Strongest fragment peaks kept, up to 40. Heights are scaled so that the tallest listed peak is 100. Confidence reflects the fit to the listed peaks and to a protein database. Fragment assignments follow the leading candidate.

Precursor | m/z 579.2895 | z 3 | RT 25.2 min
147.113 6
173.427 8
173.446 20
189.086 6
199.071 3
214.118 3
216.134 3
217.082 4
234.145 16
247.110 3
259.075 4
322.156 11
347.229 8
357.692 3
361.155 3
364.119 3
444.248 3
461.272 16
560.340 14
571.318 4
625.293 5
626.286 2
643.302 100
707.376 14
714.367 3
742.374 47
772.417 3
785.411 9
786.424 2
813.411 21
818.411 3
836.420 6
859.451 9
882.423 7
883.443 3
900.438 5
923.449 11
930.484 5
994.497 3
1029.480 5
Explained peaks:
643.302,b5
742.374,b6
813.411,b7
461.272,y4
234.145,y2
560.340,y5
707.376,y6
923.449,y8
322.156,b5^2
859.451,y8-CH4SO
785.411,a7
347.229,y3
147.113,y1
189.086,int(DT-CO)
836.420,y7
1029.480,b9
900.438,b8
625.293,b5-H2O
930.484,y9-CH4SO
217.082,int(DT)
216.134,y2-H2O
214.118,b3^2
364.119,int(SEM[+15.9949])
199.071,int(DT-H2O)
361.155,int(M[+15.9949]VN)
994.497,y9
818.411,y7-H2O
444.248,y4-NH3
772.417,y7-CH4SO
247.110,int(M[+15.9949]V)
Leading candidate: [+42.0106]-IRDTDVASEM[+15.9949]VNLSK
Chance of being right: 90%
Elemental formula: C71H122N20O28S
Theoretical neutral mass: 1734.8458 Da
Explained intensity: 86%
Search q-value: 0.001
Organism: Clostridioides difficile
Neutral mass: 1734.847 Da
Order not fixed by the main ion series: I1-D3, T4-D5

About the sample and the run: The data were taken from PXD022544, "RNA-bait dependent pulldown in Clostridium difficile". The sample was prepared from Clostridioides difficile 630. Sample details: strain: 630; material: cell lysate; extract: RNA-bait pull-down eluate (streptavidin beads). The proteins underwent trypsin digestion. Acquisition: HCD on Orbitrap Fusion.